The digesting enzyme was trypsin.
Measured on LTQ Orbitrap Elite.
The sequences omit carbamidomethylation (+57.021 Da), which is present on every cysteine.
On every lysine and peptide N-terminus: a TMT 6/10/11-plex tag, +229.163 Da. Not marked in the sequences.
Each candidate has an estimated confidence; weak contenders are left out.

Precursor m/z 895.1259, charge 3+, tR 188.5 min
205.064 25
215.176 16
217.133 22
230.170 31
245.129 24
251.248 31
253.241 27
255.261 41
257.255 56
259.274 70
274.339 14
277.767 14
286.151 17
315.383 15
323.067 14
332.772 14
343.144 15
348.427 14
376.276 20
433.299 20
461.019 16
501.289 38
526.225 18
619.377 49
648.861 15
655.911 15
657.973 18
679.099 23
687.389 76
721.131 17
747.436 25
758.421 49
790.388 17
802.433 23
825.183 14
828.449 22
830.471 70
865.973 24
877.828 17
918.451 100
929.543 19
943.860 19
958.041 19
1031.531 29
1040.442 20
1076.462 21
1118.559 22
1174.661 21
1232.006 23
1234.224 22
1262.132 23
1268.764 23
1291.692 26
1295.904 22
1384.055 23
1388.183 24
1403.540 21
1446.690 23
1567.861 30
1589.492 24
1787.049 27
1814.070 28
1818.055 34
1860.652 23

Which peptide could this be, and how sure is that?
GVDSVACISVNDPFVM[Oxidation]GAWGK - confident

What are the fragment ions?
376.276: y1, 433.299: y2, 619.377: y3, 747.436: y5, 501.289: b3, 687.389: b5, 758.421: b6, 918.451: b7, 1031.531: b8, 1118.559: b9, 1446.690: b12, 830.471: y6-CH4SO, 929.543: y7-CH4SO, 230.170: cleaved tag

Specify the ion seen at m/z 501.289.
The peak at m/z 501.289 belongs to b3, i.e. the first 3 residues (GVD), charge 1+.